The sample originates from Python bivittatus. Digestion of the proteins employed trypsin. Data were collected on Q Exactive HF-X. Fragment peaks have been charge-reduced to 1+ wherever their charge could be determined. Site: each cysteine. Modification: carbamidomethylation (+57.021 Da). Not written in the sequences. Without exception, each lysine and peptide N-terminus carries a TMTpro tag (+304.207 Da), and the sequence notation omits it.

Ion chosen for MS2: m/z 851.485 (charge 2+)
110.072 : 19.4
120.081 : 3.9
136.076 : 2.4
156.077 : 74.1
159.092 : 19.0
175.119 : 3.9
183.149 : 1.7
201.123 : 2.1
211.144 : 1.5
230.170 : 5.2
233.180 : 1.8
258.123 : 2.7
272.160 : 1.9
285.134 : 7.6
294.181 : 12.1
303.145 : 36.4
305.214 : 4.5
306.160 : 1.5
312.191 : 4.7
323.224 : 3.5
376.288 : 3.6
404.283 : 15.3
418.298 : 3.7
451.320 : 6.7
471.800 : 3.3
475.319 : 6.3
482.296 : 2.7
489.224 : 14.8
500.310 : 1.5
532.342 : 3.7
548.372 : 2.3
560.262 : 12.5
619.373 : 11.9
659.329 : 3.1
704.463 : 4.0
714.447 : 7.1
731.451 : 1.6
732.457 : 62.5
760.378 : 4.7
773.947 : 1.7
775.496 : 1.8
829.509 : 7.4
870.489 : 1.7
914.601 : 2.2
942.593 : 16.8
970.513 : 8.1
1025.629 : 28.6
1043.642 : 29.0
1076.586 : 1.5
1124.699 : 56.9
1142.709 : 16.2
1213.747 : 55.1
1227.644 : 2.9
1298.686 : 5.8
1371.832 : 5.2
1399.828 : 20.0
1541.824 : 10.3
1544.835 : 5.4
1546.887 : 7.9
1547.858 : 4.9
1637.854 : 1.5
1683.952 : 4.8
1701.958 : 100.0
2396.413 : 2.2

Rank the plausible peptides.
{"VAGSLPITVAWFH": "99%"}

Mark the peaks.
precursor+ (1701.96), y1+ (156.08), b5+ (732.46), b9-H2O+ (1124.70), b10+ (1213.75), y2+ (303.15), b8+ (1043.64), b8-H2O+ (1025.63), b11+ (1399.83), imm. H (110.07), imm. W (159.09), b7+ (942.59), b9+ (1142.71), b1+ (404.28), y3+ (489.22), y4+ (560.26), internal PIT-H2O (294.18), b4+ (619.37), y8+ (970.51), b12+ (1546.89), y2-H2O+ (285.13), b6+ (829.51), b5-H2O+ (714.45), b2+ (475.32), y12+ (1298.69), a11+ (1371.83), internal PIT (312.19), y6+ (760.38), cleaved tag (305.21), a5+ (704.46), imm. F (120.08), b3+ (532.34), a1+ (376.29), y5+ (659.33), y11+ (1227.64), internal PITVA (482.30), internal AW (258.12), a7+ (914.60), internal SL (201.12), internal TVA (272.16), internal LP-CO (183.15), internal LP (211.14)

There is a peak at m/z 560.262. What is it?
The peak at m/z 560.262 comes from y4+, that is, the last 4 residues (AWFH), charge 1+.

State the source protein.
Titin (TTN, A0A9F5I8Y1), residues 5374 to 5386.

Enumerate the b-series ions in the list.
b1, b2, b3, b4, b5, b6, b7, b8, b9, b10, b11 and b12.

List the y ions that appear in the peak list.
y1, y2, y3, y4, y5, y6, y8, y11 and y12.